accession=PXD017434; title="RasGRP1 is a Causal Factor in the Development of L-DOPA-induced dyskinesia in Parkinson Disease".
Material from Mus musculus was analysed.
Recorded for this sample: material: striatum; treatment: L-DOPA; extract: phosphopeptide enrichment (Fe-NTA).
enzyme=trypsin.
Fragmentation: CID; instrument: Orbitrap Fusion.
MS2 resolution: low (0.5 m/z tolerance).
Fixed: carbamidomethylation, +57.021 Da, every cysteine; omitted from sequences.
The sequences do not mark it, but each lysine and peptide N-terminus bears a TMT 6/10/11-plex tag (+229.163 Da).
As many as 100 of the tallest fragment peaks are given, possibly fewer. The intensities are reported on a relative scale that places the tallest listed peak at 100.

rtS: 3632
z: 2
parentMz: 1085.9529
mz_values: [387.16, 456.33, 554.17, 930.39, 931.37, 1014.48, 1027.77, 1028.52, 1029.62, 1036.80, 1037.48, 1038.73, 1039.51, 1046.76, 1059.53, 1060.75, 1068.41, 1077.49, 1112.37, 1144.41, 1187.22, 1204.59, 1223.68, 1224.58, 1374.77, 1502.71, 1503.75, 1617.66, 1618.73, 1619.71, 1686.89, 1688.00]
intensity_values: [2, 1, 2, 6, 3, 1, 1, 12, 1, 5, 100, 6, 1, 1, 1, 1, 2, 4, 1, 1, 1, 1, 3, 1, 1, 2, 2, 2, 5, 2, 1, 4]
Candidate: GPSSQEDESGGLEDS[Phospho]PDR (90%)
Theoretical neutral mass: 2169.8902 Da; Precursor error: +0.5 ppm; Explained intensity: 10%; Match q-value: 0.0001; From protein: Band 4.1-like protein 1 (Epb41l1, Q9Z2H5); Organism: Mus musculus; Measured neutral mass: 2169.891 Da; Stretches of unproven order: G1-D7, E8-E13, P16-R18
Peak assignments:
m/z 387.16: y3
m/z 554.17: y4
m/z 930.39: b7
m/z 931.37: b7 M+1
m/z 1014.48: y10-H3PO4
m/z 1502.71: b13
m/z 1617.66: b14